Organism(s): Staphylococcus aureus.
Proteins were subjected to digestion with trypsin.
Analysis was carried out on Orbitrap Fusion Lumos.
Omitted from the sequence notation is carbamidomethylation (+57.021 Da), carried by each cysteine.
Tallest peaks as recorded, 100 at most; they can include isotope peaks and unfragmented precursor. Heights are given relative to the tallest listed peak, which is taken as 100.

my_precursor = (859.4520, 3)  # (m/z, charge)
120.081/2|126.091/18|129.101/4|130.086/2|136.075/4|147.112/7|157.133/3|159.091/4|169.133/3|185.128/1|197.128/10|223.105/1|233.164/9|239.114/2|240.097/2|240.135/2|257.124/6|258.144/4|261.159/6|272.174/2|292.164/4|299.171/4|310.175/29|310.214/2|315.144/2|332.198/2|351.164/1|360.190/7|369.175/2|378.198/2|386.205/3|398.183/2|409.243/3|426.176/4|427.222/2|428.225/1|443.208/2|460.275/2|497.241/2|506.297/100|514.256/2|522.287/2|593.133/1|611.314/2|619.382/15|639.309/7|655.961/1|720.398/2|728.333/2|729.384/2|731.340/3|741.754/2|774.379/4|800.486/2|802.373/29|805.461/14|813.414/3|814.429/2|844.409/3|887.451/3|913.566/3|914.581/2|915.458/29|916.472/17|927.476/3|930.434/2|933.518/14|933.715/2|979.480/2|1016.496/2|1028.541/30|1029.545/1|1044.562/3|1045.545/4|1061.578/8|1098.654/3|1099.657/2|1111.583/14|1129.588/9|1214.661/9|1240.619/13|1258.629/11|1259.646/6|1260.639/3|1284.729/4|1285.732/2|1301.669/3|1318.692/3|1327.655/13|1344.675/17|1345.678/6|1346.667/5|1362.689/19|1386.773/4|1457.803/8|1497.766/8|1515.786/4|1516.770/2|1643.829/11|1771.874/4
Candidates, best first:
- ALDTTHYILTESK(+42.01)QQWIPVYK (prob. 0.90)
Modified residues: acetylation on K13
Error: +0.7 ppm
Matched intensity: 71%
Backbone bonds with an ion: 15 of 20
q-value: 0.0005
Precursor neutral mass: 2575.334 Da
Residues the ladder does not order: A1-L2, D3-H6, S12-K13
Marked peaks:
immonium K(ac)-NH3 126.091
y1-H2O 129.101
y1-NH3 130.086
immonium Y 136.075
y1 147.112
a2 157.133
immonium W 159.091
internal PV-CO 169.133
b2 185.128
internal PV 197.128
internal TH 239.114
internal SK(+42.01)-H2O 240.135
internal QQ 257.124
internal SK(+42.01) 258.144
y2-H2O 292.164
internal K(+42.01)Q 299.171
y2 310.175
internal IPV 310.214
internal QW 315.144
internal PVY 360.190
internal SK(+42.01)Q 386.205
y3 409.243
y4 506.297
a6 611.314
y5 619.382
b6 639.309
a7 774.379
b7 802.373
y6 805.461
b14-H2O^2 813.414
b8 915.458
y7 933.518
b16^2 979.480
b9 1028.541
b9+i 1029.545
y8 1061.578
b10-H2O 1111.583
b10 1129.588
y9-NH3 1214.661
b11-H2O 1240.619
b11 1258.629
b12-H2O 1327.655
b13-H2O 1497.766
b14 1643.829
b15 1771.874